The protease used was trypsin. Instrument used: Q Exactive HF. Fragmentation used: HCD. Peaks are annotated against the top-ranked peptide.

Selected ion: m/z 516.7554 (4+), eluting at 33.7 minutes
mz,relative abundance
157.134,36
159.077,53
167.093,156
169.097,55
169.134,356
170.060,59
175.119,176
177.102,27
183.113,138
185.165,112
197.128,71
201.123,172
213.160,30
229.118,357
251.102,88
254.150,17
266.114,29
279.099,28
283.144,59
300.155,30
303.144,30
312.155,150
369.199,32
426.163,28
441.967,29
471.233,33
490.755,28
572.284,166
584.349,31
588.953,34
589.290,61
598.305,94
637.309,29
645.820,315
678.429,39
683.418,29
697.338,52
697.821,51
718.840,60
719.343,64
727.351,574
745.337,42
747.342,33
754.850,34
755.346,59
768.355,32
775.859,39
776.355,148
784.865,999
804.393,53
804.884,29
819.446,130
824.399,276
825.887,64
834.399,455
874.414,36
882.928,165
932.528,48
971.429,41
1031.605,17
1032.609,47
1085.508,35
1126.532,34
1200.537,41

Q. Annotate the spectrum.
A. 175.12 (y1 +R); 369.20 (y2 +H(cam)); 598.31 (y4 +TQ); 727.35 (y5 +E); 824.40 (y6 +P); 490.76 (y7^2 +R); 572.28 (y8^2 +Y); 645.82 (y9^2 +F); 784.87 (y11^2 +DY); 834.40 (y12^2 +V); 882.93 (y13^2 +P); 588.95 (y13^3); 441.97 (y13^4); 229.12 (b2 +LD); 300.16 (b3 +A); 1126.53 (y8-NH3); 637.31 (y9-NH3^2); 718.84 (y10-NH3^2); 776.36 (y11-NH3^2); 825.89 (y12-NH3^2); 874.41 (y13-NH3^2); 775.86 (b13-NH3^2); 201.12 (a2); 169.10 (int(AP)); 169.13 (int(PV-CO)); 197.13 (int(PV)); 251.10 (int(DY-CO)); 279.10 (int(DY)); 312.16 (int(PVD)); 426.16 (int(DYF)); 589.29 (y13^3 isotope); 719.34 (y10-NH3^2 isotope)

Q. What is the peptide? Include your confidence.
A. LDAPVDYFYRPETQH(cam)R - 90%